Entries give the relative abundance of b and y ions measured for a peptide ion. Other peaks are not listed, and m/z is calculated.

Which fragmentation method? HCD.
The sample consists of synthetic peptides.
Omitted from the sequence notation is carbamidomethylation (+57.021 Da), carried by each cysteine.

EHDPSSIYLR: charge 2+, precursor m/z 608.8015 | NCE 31
[175.119,40] [y1]
[267.109,310] [b2]
[288.203,20] [y2]
[382.136,240] [b3]
[418.237,10] [y7^2]
[451.266,40] [y3]
[544.280,50] [y9^2]
[564.350,20] [y4]
[651.382,20] [y5]
[738.414,50] [y6]
[835.467,999] [y7]
[950.494,320] [y8]

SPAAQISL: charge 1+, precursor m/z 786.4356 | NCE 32
[185.092,190] [b2]
[219.134,90] [y2]
[256.129,509] [b3]
[327.166,569] [b4]
[332.218,40] [y3]
[455.225,999] [b5]
[460.277,40] [y4]
[568.309,320] [b6]
[655.341,50] [b7]
[699.404,20] [y7]

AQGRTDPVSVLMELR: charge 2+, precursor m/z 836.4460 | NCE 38
[175.119,415] [y1]
[200.103,123] [b2]
[288.203,430] [y2]
[413.226,92] [b4]
[456.730,31] [b9^2]
[548.286,46] [y4]
[629.300,845] [b6]
[661.370,92] [y5]
[736.898,46] [y13^2]
[847.471,92] [y7]
[912.453,31] [b9]
[946.539,46] [y8]
[1011.522,138] [b10]
[1043.592,999] [y9]
[1124.606,61] [b11]
[1158.619,77] [y10]
[1259.666,92] [y11]
[1384.689,184] [b13]

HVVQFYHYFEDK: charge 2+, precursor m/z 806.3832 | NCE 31
[147.113,80] [y1]
[237.135,999] [b2]
[262.140,200] [y2]
[336.203,190] [b3]
[391.182,70] [y3]
[456.230,150] [b7^2]
[464.262,90] [b4]
[537.761,80] [b8^2]
[538.251,260] [y4]
[638.785,10] [y9^2]
[675.817,50] [b10^2]
[688.320,40] [y10^2]
[701.314,220] [y5]
[733.330,70] [b11^2]
[737.854,40] [y11^2]
[774.393,160] [b6]
[838.373,350] [y6]
[911.452,90] [b7]
[1001.436,110] [y7]
[1074.516,70] [b8]
[1148.505,160] [y8]
[1221.584,40] [b9]
[1276.563,110] [y9]
[1350.627,40] [b10]
[1375.632,559] [y10]
[1465.654,20] [b11]
[1474.700,110] [y11]

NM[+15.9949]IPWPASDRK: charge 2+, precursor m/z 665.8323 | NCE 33
[262.086,849] [b2]
[303.214,50] [y2]
[375.170,190] [b3]
[478.751,60] [y8^2]
[505.273,10] [y4]
[535.293,30] [y9^2]
[576.310,10] [y5]
[673.363,240] [y6]
[859.442,50] [y7]
[956.495,999] [y8]
[1069.579,90] [y9]

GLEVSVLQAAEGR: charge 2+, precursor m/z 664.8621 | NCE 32
[171.113,410] [b2]
[175.119,20] [y1]
[232.140,140] [y2]
[300.155,390] [b3]
[361.183,70] [y3]
[372.704,10] [y7^2]
[399.224,50] [b4]
[432.220,130] [y4]
[486.256,60] [b5]
[503.257,230] [y5]
[585.324,20] [b6]
[631.316,370] [y6]
[744.400,699] [y7]
[826.467,10] [b8]
[843.468,320] [y8]
[930.500,999] [y9]
[1029.569,310] [y10]
[1158.611,100] [y11]

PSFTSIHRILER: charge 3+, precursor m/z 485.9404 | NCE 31
[175.119,70] [y1]
[185.092,80] [b2]
[412.248,20] [y6^2]
[468.791,20] [y7^2]
[512.307,70] [y8^2]
[530.330,10] [y4]
[562.830,180] [y9^2]
[636.365,470] [y10^2]
[679.881,999] [y11^2]

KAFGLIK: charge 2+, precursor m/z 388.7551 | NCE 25
[147.113,720] [y1]
[200.139,70] [b2]
[260.197,244] [y2]
[347.208,35] [b3]
[373.281,35] [y3]
[404.229,23] [b4]
[430.302,139] [y4]
[517.313,256] [b5]
[577.371,511] [y5]
[630.397,209] [b6]
[648.408,999] [y6]

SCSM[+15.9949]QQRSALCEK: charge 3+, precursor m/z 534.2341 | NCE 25
[248.070,160] [b2]
[335.102,10] [b3]
[432.224,30] [y7^2]
[447.681,10] [b7^2]
[496.253,30] [y8^2]
[526.716,10] [b9^2]
[549.270,20] [y4]
[560.282,50] [y9^2]
[633.800,70] [y10^2]
[677.316,999] [y11^2]
[707.339,10] [y6]
[757.331,60] [y12^2]

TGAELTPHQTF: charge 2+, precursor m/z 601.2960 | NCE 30
[159.076,839] [b2]
[166.086,110] [y1]
[230.114,669] [b3]
[267.134,90] [y2]
[359.156,529] [b4]
[395.193,120] [y3]
[468.233,40] [b9^2]
[472.240,210] [b5]
[518.757,40] [b10^2]
[532.251,529] [y4]
[573.288,90] [b6]
[629.304,999] [y5]
[730.352,470] [y6]
[807.400,90] [b8]
[843.436,310] [y7]
[935.458,50] [b9]
[972.479,230] [y8]
[1043.516,120] [y9]
[1100.537,90] [y10]

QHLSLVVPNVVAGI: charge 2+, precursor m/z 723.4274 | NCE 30
[132.102,110] [y1]
[189.123,150] [y2]
[260.160,140] [y3]
[266.125,30] [b2]
[359.229,80] [y4]
[379.209,40] [b3]
[437.761,60] [b8^2]
[494.782,280] [b9^2]
[544.317,460] [b10^2]
[579.325,80] [b5]
[593.851,70] [b11^2]
[669.393,240] [y7]
[678.393,320] [b6]
[768.461,50] [y8]
[777.462,999] [b7]
[874.515,20] [b8]
[988.557,250] [b9]
[1087.626,200] [b10]
[1186.694,70] [b11]